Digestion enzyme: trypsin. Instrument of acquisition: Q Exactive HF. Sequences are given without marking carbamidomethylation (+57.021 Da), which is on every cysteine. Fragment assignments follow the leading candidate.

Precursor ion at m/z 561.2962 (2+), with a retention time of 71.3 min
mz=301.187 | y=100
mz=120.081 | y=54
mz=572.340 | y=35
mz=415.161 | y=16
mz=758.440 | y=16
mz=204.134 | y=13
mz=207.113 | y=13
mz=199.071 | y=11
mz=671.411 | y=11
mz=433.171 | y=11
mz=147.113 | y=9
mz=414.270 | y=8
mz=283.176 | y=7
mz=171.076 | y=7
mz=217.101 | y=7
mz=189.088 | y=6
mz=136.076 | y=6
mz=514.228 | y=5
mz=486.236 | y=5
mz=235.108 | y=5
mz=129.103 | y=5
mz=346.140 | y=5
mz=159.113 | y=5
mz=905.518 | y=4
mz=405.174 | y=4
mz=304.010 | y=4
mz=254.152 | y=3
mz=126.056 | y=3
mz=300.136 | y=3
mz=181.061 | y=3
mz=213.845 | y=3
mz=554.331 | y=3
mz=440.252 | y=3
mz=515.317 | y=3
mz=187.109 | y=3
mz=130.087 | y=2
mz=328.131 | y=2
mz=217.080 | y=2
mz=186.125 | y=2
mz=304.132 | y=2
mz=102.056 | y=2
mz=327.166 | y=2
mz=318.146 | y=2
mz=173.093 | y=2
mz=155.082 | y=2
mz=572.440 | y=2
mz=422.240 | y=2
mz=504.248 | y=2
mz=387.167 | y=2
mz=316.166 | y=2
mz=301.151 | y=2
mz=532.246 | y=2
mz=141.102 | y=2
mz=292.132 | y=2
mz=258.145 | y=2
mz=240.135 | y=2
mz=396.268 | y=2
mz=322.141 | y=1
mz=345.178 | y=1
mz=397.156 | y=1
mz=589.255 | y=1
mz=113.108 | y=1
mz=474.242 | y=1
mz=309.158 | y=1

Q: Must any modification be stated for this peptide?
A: No modification to report.

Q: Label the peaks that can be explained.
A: 147.113 [y1 +K], 204.134 [y2 +G], 301.187 [y3 +P], 414.270 [y4 +L], 515.317 [y5 +T], 572.340 [y6 +G], 671.411 [y7 +V], 758.440 [y8 +S], 905.518 [y9 +F], 217.080 [b2 +ES], 129.103 [y1-H2O], 130.087 [y1-NH3], 186.125 [y2-H2O], 187.109 [y2-NH3], 283.176 [y3-H2O], 554.331 [y6-H2O], 199.071 [b2-H2O], 346.140 [b3-H2O], 433.171 [b4-H2O], 532.246 [b5-H2O], 589.255 [b6-H2O], 102.056 [a1], 189.088 [a2], 155.082 [int(PG)], 207.113 [int(SF-CO)], 235.108 [int(SF)], 240.135 [int(VGT-H2O)], 258.145 [int(VGT)], 304.132 [int(SFS-H2O)], 322.141 [int(SFS)], 345.178 [int(SVGT)], 120.081 [F immonium]

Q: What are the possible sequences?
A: ESFSVGTLPGK
Match probability: 0.99

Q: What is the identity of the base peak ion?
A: The ion at m/z 301.187 is y3, corresponding to the last 3 residues (PGK), charge 1+.